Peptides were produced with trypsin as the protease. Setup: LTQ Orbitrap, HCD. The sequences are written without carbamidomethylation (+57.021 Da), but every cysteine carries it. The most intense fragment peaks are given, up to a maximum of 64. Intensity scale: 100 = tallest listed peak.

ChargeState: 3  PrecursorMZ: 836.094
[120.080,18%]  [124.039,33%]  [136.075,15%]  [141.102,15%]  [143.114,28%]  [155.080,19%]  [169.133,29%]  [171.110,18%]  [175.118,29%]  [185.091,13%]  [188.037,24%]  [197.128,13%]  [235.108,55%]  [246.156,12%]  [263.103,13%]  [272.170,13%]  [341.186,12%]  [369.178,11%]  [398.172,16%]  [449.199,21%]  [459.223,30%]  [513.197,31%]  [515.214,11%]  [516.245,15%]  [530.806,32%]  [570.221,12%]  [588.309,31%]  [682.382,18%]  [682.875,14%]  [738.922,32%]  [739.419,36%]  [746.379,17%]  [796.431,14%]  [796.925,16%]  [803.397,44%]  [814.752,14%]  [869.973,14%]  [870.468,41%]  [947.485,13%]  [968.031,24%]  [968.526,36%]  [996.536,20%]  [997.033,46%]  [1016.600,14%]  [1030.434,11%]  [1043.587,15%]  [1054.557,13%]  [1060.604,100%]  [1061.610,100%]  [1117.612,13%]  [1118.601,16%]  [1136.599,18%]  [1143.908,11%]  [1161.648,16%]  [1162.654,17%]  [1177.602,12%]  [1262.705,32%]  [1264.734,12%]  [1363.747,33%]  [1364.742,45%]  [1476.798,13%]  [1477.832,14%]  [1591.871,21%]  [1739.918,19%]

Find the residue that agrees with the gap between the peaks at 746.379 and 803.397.
Between the peaks lies a gap of 57.018, matching glycine (G), for which the residue mass is 57.021.

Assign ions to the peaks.
y(1) at 175.118; y(6) at 588.309; y(8) at 746.379; y(9) at 803.397; y(11) at 1060.604; y(11)++ at 530.806; y(12) at 1161.648; y(13) at 1262.705; y(14) at 1363.747; y(14)++ at 682.382; y(15)++ at 738.922; y(16) at 1591.871; y(16)++ at 796.431; y(17)++ at 869.973; y(19)++ at 968.031; y(20)++ at 996.536; b(4) at 515.214; b(9) at 1030.434; y(11)-NH3 at 1043.587; int. DGPV at 369.178; int. PVFD at 459.223; imm. F at 120.080; imm. Y at 136.075; y(15)++ iso1 at 739.419; y(16)++ iso1 at 796.925; y(19)++ iso1 at 968.526; y(20)++ iso1 at 997.033; y(11) iso1 at 1061.610; y(12) iso1 at 1162.654; y(14) iso1 at 1364.742

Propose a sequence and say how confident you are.
(me2+4)-GM(ox)YDGPVFDLTTTPK(me2+4)GGTPAGSTR
Confidence in the match: 0.90

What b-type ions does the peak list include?
b4 and b9.

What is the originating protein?
Dihydropyrimidinase-related protein 3 (Dpysl3, Q62188), residues 497 to 520.

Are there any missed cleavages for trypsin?
No site was missed.